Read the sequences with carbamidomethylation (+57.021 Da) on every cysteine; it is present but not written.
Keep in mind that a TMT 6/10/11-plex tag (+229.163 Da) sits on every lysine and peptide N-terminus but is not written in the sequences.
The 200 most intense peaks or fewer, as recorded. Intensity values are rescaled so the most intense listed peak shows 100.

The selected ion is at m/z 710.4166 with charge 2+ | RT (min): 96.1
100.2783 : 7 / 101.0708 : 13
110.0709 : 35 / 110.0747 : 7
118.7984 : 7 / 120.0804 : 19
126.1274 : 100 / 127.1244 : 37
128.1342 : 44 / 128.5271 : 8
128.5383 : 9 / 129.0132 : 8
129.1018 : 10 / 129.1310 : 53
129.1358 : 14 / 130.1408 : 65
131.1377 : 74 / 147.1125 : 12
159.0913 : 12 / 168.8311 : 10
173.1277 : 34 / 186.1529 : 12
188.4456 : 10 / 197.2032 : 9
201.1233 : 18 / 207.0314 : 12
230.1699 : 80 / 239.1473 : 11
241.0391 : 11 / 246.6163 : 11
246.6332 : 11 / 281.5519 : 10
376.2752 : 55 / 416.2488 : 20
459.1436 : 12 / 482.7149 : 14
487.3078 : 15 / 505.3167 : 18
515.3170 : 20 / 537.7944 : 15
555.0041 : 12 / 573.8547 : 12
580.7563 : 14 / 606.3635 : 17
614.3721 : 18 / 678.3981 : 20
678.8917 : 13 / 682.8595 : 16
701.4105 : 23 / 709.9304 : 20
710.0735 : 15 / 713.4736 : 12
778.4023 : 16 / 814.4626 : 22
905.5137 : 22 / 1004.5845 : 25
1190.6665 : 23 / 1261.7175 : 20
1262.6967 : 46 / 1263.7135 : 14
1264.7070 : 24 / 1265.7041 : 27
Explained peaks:
- reporter ion, 126.13
- reporter ion, 127.12
- reporter ion, 128.13
- reporter ion, 129.13
- reporter ion, 129.14
- reporter ion, 130.14
- reporter ion, 131.14
- immonium W, 159.09
- intact tag, 230.17
- y1, 376.28
- b1, 416.25
- y2-18, 487.31
- y2, 505.32
- b2, 515.32
- y3, 606.36
- precursor-18^2, 701.41
- b5, 814.46
- y6, 905.51
- y7, 1004.58
First choice: WVEAVTEK (confidence 0.98)
Modified residues: only the fixed ones | Calculated monoisotopic mass: 1418.8175 Da | Error: +0.8 ppm | Matched intensity: 52% | Backbone bonds with an ion: 5 of 7 | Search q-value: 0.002 | From protein: LIM domain 7 (LMO7, A0ABI7W017) | Protein's organism: Felis catus | Neutral mass: 1418.819 Da | Order taken from the database: E3-V5

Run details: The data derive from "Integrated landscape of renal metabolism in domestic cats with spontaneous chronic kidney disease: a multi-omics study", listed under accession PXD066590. Sample organism: Felis catus. The digesting enzyme was trypsin. The mass spectrometer was Orbitrap Fusion Lumos.